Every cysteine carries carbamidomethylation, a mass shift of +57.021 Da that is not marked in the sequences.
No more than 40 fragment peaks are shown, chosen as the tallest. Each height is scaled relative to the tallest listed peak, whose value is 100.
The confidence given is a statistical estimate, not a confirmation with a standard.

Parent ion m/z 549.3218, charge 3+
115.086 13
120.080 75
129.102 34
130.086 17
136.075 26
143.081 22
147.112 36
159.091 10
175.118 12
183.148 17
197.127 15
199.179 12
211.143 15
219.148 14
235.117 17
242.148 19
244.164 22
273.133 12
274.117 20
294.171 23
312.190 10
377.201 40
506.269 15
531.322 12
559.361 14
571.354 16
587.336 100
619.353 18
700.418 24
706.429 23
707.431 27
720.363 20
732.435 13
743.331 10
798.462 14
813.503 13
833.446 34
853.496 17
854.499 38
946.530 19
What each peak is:
y1 +K	147.11
y3 +TE	377.20
y5 +PI	587.34
y5++	294.17
y6 +L	700.42
y7 +L	813.50
b7	720.36
b8 +L	833.45
b9 +L	946.53
y1-H2O	129.10
y1-NH3	130.09
int(PIT)	312.19
int(PHTGL)	506.27
int(PHTGLL)	619.35
Suggested sequence: VDPHTGLLLLPITEK
Certainty: 0.90
Mods: none
Matched intensity: 44%
Observed mass: 1644.944 Da
Residues whose order the peaks leave open: V1-L7, P11-I12, T13-E14

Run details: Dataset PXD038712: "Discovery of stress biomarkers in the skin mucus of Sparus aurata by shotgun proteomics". The material is from Sparus aurata. Recorded for this sample: material: skin mucus; treatment: hypoxia. enzyme=trypsin. Spectrometer: Q Exactive.